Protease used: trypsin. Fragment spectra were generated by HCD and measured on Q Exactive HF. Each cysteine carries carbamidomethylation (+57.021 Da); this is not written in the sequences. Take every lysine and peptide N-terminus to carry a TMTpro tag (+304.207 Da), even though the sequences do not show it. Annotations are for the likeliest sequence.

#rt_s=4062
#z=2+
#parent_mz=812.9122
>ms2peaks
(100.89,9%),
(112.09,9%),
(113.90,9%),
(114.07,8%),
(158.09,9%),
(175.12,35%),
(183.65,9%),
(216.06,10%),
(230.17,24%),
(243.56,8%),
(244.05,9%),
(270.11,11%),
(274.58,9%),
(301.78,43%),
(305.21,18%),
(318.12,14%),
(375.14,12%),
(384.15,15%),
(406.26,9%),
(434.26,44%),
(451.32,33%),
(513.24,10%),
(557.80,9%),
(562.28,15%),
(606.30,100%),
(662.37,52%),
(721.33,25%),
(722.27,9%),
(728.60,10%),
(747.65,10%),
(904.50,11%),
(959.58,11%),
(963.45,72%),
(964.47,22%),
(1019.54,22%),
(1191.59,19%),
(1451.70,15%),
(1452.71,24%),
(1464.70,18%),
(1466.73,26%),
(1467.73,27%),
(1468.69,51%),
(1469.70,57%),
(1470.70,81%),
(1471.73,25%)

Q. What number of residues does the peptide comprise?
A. 11 amino acid residues.

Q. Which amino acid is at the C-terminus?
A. Arginine, symbol R.

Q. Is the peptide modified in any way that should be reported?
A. No.

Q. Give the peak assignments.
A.
| m/z | ion |
|---|---|
| 175.12 | y1 |
| 606.30 | y5 |
| 721.33 | y6 |
| 963.45 | y8 |
| 434.26 | b1 |
| 662.37 | b3 |
| 904.50 | b5 |
| 158.09 | y1-NH3 |
| 318.12 | y2-NH3 |
| 375.14 | y3-NH3 |
| 406.26 | a1 |
| 112.09 | imm(R-NH3) |
| 305.21 | cleaved tag |

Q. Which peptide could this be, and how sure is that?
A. EIDIEDTLGCR
Posterior probability: 99%
Competing matches: none in contention